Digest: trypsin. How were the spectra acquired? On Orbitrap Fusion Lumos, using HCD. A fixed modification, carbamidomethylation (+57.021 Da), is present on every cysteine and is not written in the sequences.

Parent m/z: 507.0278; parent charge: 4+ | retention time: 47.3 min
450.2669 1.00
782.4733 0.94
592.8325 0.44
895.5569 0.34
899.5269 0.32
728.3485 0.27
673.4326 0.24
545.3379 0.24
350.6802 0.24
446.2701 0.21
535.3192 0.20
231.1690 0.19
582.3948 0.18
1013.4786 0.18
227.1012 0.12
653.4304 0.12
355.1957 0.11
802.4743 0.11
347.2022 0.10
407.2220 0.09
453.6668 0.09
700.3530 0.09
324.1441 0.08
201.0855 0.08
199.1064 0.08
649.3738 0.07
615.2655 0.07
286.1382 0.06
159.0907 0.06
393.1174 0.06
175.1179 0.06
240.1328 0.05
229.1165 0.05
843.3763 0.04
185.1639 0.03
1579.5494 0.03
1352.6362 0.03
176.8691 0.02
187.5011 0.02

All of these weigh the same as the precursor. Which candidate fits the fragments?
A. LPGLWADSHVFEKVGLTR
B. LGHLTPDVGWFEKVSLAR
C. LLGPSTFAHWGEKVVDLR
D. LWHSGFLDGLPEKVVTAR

Option D.

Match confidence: 99%
Peak identities:
159.09 → imm(W)
175.12 → y1
199.11 → internal-PE-CO
227.10 → internal-PE
229.12 → internal-LD
286.14 → internal-LDG
324.14 → internal-WH
347.20 → y3
355.20 → internal-PEK
446.27 → y4
450.27 → y8^2
535.32 → y10^2
545.34 → y5
592.83 → y11^2
649.37 → y12^2
673.43 → y6
700.35 → a6
728.35 → b6
802.47 → y7
899.53 → y8
1013.48 → b9
Likely also present: KAGILVAEIV/2 at m/z 506.82, with y2 231.17, b6 582.39, b7 653.43, b8 782.47, b9 895.56